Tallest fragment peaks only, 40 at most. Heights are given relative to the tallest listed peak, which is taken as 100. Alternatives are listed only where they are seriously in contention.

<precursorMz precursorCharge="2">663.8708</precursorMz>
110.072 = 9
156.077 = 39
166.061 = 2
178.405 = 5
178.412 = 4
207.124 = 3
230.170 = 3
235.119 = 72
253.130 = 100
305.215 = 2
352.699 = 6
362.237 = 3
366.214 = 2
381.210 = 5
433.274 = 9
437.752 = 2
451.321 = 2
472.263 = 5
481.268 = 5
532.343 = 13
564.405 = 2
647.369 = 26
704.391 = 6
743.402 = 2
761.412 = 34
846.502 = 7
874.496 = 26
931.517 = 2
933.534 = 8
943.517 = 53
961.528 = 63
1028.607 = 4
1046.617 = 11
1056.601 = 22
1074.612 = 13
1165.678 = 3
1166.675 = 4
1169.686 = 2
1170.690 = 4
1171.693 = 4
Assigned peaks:
* 156.077 = y1
* 253.130 = y2
* 366.214 = y3
* 362.237 = b1
* 433.274 = b2
* 532.343 = b3
* 647.369 = b4
* 704.391 = b5
* 761.412 = b6
* 874.496 = b7
* 961.528 = b8
* 1074.612 = b9
* 235.119 = y2-H2O
* 743.402 = b6-H2O
* 943.517 = b8-H2O
* 1056.601 = b9-H2O
* 846.502 = a7
* 933.534 = a8
* 1046.617 = a9
* 110.072 = imm. H
* 305.215 = tag ion
Likeliest peptide: (+304.21)-GAVDGGLSIPH 0.99
Elemental formula: C52[13C]7H96N14[15N]2O18
Calculated mass: 1325.7264 Da
Error: +0.5 ppm
Intensity explained: 89%
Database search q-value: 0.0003
Protein: Large ribosomal subunit protein uL18 (RPL5, P46777)
Measured neutral mass: 1325.727 Da
Peptide ends: one end was not made by the enzyme

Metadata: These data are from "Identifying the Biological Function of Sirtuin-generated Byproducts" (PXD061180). The sample was prepared from Homo sapiens. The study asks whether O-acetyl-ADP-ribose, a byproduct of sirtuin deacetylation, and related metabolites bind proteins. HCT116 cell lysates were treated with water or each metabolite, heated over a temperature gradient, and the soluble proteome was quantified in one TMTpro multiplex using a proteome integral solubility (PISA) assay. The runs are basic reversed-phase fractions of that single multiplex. Experimental condition: strain: HCT116; material: cell lysate; extract: soluble fraction after 48-58 °C heat gradient; multiplexed treatments: water control, O-acetyl-ADP-ribose, ADP-ribose, nicotinamide, NAD, AMP (1 mM each). Cleaved with trypsin. Which instrument and fragmentation? Orbitrap Fusion Lumos and HCD.